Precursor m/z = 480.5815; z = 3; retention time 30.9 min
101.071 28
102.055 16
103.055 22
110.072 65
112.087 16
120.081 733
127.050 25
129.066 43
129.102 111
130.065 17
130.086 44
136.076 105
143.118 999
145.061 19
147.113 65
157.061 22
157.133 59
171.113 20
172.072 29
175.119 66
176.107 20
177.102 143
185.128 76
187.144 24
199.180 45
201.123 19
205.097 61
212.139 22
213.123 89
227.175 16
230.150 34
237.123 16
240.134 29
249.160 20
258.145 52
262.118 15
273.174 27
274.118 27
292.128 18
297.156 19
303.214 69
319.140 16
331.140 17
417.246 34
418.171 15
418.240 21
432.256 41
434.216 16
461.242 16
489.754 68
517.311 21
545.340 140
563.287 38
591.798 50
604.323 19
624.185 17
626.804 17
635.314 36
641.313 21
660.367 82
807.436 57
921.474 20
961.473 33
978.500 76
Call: (cam)-LSGFGNFDLREK
Conf.: strong, 85%
Runners-up: none of these (very weak, 15%)
Elemental formula: C64H98N18O20; Theoretical neutral mass: 1438.7205 Da; Matched intensity: 76%; Backbone bonds with an ion: 10 of 11; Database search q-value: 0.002; Protein's organism: Aliivibrio salmonicida; Precursor neutral mass: 1438.723 Da; Residues the ladder does not order: R10-E11
Peak assignments: 102.055 [immonium E]; 112.087 [immonium R-NH3]; 120.081 [immonium F]; 127.050 [int(SG-H2O)]; 129.102 [y1-H2O]; 130.086 [y1-NH3]; 143.118 [a1]; 145.061 [int(SG)]; 147.113 [y1]; 171.113 [b1]; 172.072 [int(GN)]; 177.102 [int(GF-CO)]; 205.097 [int(GF)]; 230.150 [a2]; 240.134 [b2-H2O]; 258.145 [b2]; 262.118 [int(NF)]; 273.174 [y4²⁺]; 274.118 [int(SGF-H2O)]; 292.128 [int(SGF)]; 297.156 [b3-H2O]; 319.140 [int(FGN)]; 432.256 [y3]; 461.242 [y7²⁺]; 489.754 [y8²⁺]; 545.340 [y4]; 563.287 [y9²⁺]; 591.798 [y10²⁺]; 626.804 [y11-NH3²⁺]; 635.314 [y11²⁺]; 660.367 [y5]; 807.436 [y6]; 921.474 [y7]; 961.473 [y8-NH3]; 978.500 [y8]

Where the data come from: Taxonomy: Aliivibrio salmonicida LFI1238. Sample details: strain: LFI1238; medium: minimal medium with 1% beta-chitin as sole carbon source; time: mid-exponential phase. The peptides result from digestion with trypsin. Instrument: Q Exactive, HCD.